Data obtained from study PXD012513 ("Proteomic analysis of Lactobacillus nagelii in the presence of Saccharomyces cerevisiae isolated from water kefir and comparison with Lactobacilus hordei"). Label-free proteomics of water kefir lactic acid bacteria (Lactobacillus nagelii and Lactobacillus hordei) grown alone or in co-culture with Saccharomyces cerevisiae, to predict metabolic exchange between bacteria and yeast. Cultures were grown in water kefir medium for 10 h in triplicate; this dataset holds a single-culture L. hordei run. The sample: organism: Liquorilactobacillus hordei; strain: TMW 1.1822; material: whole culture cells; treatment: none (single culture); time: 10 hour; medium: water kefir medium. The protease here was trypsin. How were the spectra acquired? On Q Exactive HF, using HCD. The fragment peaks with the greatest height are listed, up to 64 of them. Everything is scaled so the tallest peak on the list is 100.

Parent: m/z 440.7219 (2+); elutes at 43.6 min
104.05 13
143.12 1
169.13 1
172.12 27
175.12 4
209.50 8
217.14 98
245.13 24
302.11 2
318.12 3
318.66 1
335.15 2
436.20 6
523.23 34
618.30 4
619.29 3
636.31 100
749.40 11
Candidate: MILSTC[Carbamidomethyl]R (firm, 99%)
Theoretical neutral mass: 879.4306 Da
Matched intensity: 89%
Cleavages seen: 6 of 6
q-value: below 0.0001
Protein: Large ribosomal subunit protein uL2 (rplB, A0A3S6QN24)
Residues: 183-189
Protein's organism: Liquorilactobacillus hordei
Observed mass: 879.429 Da
Residues whose order the peaks leave open: none
Marked peaks:
immonium M	104.05
y1	175.12
a2	217.14
b2	245.13
y2-NH3	318.12
y5 2+	318.66
y2	335.15
y3	436.20
y4	523.23
y5-H2O	618.30
y5-NH3	619.29
y5	636.31
y6	749.40